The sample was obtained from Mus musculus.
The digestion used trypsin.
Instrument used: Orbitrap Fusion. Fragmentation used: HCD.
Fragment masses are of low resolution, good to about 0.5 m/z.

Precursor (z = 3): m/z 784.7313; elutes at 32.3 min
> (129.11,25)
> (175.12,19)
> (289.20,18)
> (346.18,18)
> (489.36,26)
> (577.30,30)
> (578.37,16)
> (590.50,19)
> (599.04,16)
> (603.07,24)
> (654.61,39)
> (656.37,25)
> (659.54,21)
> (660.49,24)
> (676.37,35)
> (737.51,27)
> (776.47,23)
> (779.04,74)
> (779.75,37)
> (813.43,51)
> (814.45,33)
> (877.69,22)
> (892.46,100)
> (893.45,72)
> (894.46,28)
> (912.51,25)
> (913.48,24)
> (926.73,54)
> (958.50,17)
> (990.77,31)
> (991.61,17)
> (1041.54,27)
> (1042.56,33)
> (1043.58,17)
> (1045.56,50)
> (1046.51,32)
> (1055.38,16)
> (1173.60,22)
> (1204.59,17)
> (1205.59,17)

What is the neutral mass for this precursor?
2351.172 Da [(m/z − 1.00728) × 3].

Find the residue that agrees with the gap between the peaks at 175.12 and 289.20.
The spacing of 114.08 matches asparagine (N), whose residue mass is 114.04.

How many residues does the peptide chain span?
21 residues long.

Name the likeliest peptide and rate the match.
AATEKVEALEHQSQGLELENR
Chance of being right: 0.99

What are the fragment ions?
175.12  y1
289.20  y2
590.50  b11++
654.61  b12++
660.49  y5
737.51  y19+++
779.04  precursor-H2O+++
813.43  y7-NH3
814.45  y7-NH3 iso1
926.73  y16++
958.50  y8
990.77  y17++
1042.56  b10
1043.58  b10 iso1
1045.56  y9
1046.51  y9 iso1
1055.38  y18++
1173.60  y10

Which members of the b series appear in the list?
b10, b11 and b12.

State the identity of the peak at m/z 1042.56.
Identity of m/z 1042.56: b10 - the first 10 residues (AATEKVEALE), charge 1+.

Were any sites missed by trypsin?
The missed-cleavage count is 1, with no cut after K5.

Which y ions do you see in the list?
y1, y2, y5, y8, y9, y10, y16, y17, y18 and y19.